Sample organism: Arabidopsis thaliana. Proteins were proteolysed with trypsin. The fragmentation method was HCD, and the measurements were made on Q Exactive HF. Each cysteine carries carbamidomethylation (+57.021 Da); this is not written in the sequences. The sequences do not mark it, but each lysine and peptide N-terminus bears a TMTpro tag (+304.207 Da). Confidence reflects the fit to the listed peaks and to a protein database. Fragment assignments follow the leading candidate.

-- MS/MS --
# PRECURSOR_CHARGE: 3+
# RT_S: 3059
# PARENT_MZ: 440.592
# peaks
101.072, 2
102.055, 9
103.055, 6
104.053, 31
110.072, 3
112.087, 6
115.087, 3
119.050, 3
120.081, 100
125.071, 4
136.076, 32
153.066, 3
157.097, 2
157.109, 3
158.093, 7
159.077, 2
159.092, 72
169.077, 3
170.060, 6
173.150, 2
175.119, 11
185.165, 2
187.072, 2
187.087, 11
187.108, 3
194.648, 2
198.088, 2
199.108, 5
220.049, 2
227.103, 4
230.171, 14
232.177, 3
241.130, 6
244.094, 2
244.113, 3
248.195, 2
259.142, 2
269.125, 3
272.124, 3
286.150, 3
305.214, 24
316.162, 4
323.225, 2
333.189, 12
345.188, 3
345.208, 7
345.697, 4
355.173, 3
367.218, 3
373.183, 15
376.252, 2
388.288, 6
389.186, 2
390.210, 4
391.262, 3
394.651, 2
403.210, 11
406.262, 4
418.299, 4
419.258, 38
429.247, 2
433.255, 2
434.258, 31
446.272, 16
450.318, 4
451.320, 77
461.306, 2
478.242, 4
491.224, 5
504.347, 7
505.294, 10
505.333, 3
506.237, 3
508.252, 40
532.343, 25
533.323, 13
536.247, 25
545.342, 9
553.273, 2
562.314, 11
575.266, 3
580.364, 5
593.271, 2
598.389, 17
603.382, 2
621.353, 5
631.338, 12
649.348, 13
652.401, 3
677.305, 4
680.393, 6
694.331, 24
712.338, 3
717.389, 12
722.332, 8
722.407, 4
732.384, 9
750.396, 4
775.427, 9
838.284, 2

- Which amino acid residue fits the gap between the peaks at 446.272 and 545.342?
  The gap amounts to 99.070; the matching residue is valine (V) at residue mass 99.068.

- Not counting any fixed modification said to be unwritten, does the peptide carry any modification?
  No reportable modification.

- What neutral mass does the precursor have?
  1318.754 Da; that is (m/z − 1.00728) times 3.

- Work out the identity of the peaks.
  y_1 +R 175.119; y_3 +GT 333.189; y_4 +I 446.272; y_5 +V 545.342; y_7 +GD 717.389; b_1 +N 419.258; b_2 +L 532.343; b_3 +A 603.382; b_5 +GD 775.427; y_1-H2O 157.109; y_1-NH3 158.093; y_2-NH3 259.142; y_3-NH3 316.162; y_4-NH3 429.247; a_1 391.262; a_2 504.347; imm(R-NH3) 112.087; cleaved tag 305.214

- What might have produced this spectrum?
  NLAGDVIGTR [0.99]

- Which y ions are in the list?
  y1, y3, y4, y5 and y7.

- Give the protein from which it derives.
  Chlorophyll a-b binding protein CP29.1, chloroplastic (LHCB4.1, Q07473), residues 104 to 113 (shared; other genes: 1).

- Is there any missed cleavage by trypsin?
  Missed cleavages: none.